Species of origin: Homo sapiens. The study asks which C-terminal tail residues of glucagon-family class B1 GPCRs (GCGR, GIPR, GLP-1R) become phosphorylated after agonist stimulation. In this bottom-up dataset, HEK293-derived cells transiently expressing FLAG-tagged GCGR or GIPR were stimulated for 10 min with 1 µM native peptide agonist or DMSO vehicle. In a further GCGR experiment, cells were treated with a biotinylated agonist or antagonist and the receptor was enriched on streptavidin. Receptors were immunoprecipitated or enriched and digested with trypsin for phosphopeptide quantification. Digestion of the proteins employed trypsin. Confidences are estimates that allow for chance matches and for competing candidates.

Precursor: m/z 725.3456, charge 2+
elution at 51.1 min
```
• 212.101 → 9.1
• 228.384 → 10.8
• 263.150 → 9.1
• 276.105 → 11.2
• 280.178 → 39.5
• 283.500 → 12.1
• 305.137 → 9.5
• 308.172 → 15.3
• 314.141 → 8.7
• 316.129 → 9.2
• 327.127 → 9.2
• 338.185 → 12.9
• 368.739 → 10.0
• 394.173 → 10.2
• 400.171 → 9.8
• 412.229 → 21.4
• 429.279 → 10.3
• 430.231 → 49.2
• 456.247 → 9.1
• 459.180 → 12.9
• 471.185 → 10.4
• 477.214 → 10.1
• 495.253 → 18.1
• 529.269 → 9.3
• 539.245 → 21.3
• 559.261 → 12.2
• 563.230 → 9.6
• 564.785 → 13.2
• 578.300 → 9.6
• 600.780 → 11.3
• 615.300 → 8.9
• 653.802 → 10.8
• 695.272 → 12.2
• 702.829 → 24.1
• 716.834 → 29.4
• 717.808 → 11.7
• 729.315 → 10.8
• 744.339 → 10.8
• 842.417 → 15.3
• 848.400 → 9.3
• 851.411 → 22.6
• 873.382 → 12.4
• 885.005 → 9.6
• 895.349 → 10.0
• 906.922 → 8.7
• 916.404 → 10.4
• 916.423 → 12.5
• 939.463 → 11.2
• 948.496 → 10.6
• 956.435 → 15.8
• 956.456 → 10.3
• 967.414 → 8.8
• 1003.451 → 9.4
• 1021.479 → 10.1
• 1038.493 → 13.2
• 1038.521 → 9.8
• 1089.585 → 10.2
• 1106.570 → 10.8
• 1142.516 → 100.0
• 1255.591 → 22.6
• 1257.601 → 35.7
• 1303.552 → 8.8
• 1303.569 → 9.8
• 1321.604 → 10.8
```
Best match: H(+57.02)LWDYTFGPEK, tentative; else (+57.02)-HLWDYTFGPEK, tentative
Same sequence; the site is what is uncertain.
Protein's organism: Homo sapiens; Observed mass: 1448.677 Da
Interpreted peaks (top candidate):
ion	m/z
y9	1142.516
y4	430.231
a2	280.178
p-NH3++	716.834
y10	1255.591
b8++	539.245
y8	956.435
b2	308.172
b6	873.382
b10	1303.569